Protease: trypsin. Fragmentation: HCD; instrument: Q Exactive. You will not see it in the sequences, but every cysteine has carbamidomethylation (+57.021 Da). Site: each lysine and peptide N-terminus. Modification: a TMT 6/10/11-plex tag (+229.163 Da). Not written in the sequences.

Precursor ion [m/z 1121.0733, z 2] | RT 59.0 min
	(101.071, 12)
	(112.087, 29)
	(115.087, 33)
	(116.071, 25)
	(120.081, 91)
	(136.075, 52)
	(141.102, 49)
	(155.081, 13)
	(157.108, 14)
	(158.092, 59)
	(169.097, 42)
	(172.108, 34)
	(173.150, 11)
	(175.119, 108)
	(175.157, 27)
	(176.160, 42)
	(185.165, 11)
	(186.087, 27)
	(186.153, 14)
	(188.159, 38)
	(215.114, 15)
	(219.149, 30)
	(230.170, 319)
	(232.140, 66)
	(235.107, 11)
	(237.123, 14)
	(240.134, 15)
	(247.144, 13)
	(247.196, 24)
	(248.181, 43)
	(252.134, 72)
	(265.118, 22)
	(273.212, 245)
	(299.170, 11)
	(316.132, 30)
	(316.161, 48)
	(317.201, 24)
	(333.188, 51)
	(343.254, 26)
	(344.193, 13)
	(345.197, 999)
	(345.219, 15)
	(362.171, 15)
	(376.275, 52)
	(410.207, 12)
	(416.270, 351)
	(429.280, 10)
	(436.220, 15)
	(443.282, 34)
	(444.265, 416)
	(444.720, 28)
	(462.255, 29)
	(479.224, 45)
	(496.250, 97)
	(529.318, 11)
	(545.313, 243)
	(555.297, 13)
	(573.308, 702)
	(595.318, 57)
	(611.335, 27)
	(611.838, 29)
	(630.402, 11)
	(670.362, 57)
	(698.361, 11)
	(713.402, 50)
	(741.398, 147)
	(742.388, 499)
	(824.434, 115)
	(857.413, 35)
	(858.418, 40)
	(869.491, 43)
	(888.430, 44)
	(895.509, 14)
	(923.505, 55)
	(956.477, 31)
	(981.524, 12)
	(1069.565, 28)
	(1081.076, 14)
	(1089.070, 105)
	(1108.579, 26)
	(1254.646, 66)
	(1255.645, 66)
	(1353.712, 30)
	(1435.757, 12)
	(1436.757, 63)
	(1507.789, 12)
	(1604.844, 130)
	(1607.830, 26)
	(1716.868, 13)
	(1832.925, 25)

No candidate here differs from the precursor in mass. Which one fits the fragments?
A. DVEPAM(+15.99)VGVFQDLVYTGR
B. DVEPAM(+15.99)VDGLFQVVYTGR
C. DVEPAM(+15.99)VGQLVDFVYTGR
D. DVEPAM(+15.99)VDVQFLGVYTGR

Candidate C. How many b and y ions does each candidate match? 13 for A, 13 for B, 17 for C and 13 for D.

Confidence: high
Identified fragments:
ion	m/z
b1	345.197
b3	573.308
y6	742.388
b2	444.265
a2	416.270
whole tag	230.170
a3	545.313
b5	741.398
y15-CH4SO	1604.844
b6-CH4SO	824.434
y1	175.119
prec-CH4SO 2+	1089.070
y4	496.250
F immonium	120.081
y2	232.140
y11 M+1	1255.645
y11	1254.646
y13-CH4SO	1436.757
y1-NH3	158.092
b4	670.362
y5	595.318
b7-CH4SO	923.505
Y immonium	136.075
y3	333.188
a5	713.402
internal PA-CO	141.102
y3-NH3	316.161
y4-NH3	479.224
b6	888.430
internal PA	169.097
y7	857.413
y8	956.477
y12	1353.712
internal FV-CO	219.149
internal PAM(+15.99)	316.132
R-NH3 immonium	112.087
y9	1069.565
internal GQ	186.087
b9-CH4SO	1108.579
a1	317.201
internal YT	265.118
y2-NH3	215.114
internal VDF	362.171
internal YT-CO	237.123
y1-H2O	157.108
b3-H2O	555.297
internal FV	247.144
y14-CH4SO	1507.789
internal FVY	410.207
b12-CH4SO	1435.757
Q immonium	101.071
internal GQL	299.170